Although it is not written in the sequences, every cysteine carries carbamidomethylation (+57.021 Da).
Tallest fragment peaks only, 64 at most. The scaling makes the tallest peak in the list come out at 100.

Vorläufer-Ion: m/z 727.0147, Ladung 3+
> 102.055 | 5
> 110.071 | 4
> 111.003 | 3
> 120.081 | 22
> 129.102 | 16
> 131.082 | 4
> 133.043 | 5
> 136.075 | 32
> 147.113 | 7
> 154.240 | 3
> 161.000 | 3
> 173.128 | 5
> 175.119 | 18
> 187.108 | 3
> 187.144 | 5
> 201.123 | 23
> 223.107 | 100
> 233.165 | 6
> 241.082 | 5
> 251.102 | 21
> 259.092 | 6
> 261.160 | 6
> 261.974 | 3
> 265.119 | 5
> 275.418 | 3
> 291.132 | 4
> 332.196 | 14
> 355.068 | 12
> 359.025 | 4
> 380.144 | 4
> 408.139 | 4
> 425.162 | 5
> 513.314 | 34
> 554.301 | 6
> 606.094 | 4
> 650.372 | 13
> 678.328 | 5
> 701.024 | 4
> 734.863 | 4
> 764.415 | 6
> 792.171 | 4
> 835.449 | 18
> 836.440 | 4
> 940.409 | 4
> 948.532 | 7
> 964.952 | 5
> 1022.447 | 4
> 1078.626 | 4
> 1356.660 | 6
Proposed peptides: {"SYEETTIDEYLANHPQLR": "99%"}
Modified residues: none | Precursor mass error: -0.3 ppm | Explained intensity: 56% | Bonds covered: 8 of 17 | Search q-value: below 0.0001
Fragment annotation: 102.055 -> Imm-E | 110.071 -> Imm-H | 136.075 -> Imm-Y | 175.119 -> y1 | 223.107 -> a2 | 241.082 -> internal EE-H2O | 251.102 -> b2 | 259.092 -> internal EE | 380.144 -> b3 | 408.139 -> internal DEY | 513.314 -> y4 | 650.372 -> y5 | 764.415 -> y6 | 835.449 -> y7 | 948.532 -> y8

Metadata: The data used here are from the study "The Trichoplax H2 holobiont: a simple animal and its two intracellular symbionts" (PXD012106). Sample source (organism): Trichoplax sp. H2. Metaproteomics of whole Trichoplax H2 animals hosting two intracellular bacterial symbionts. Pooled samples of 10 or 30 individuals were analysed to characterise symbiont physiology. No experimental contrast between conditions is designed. Sample details: material: whole animals. Proteins were proteolysed with trypsin. Acquisition details: instrument Q Exactive, fragmentation HCD.